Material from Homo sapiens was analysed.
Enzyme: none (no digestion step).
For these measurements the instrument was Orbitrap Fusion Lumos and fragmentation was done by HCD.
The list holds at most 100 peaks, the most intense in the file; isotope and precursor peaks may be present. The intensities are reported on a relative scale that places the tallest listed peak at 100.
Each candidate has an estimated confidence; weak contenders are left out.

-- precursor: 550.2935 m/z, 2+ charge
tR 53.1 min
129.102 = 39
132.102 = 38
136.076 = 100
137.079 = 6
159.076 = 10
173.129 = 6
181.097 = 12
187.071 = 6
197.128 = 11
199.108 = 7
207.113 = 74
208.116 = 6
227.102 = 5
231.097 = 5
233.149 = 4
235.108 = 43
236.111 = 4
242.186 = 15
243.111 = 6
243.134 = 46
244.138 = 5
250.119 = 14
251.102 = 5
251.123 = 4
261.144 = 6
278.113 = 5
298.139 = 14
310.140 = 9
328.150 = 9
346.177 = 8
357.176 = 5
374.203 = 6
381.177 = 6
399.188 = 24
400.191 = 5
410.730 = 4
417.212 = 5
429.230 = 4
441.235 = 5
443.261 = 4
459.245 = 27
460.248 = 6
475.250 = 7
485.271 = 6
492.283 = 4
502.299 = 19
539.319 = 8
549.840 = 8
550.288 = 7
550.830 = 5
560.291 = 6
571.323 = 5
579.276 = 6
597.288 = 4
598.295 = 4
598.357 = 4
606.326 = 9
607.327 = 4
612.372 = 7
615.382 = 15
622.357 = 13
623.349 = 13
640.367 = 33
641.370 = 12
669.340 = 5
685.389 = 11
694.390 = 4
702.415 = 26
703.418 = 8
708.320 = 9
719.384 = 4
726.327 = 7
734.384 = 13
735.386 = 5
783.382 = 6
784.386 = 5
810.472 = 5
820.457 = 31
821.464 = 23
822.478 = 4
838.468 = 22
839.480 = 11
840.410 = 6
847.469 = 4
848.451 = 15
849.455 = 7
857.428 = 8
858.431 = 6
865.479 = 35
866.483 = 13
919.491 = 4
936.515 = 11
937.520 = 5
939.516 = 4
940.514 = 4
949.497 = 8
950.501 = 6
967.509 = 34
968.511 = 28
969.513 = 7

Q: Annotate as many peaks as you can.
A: y1 132.10, y3 374.20, y4 502.30, y5 615.38, y6 702.42, y7 865.48, y8 936.52, b2 235.11, y2-NH3 243.13, y3-NH3 357.18, y4-NH3 485.27, y5-NH3 598.36, y6-NH3 685.39, y7-H2O 847.47, y7-NH3 848.45, y8-NH3 919.49, a2 207.11, LK internal 242.19, NQ internal 243.11, YS internal 251.10, SLKN internal 443.26, YSLK internal 492.28, imm(Y) 136.08, imm(Y) isotope 137.08, a2 isotope 208.12, b2 isotope 236.11, y2-NH3 isotope 244.14, y6 isotope 703.42, y7-NH3 isotope 849.46, y7 isotope 866.48, y8 isotope 937.52

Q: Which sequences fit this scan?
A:
1. YAYSLKNQI (high)

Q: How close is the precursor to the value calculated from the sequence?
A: That is an error of +1.4 ppm, since the calculated m/z is 550.2928.

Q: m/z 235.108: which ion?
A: The signal at m/z 235.108 is annotated b2: the first 2 residues (YA), charge 1+.

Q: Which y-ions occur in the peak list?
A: y1, y3, y4, y5, y6, y7 and y8.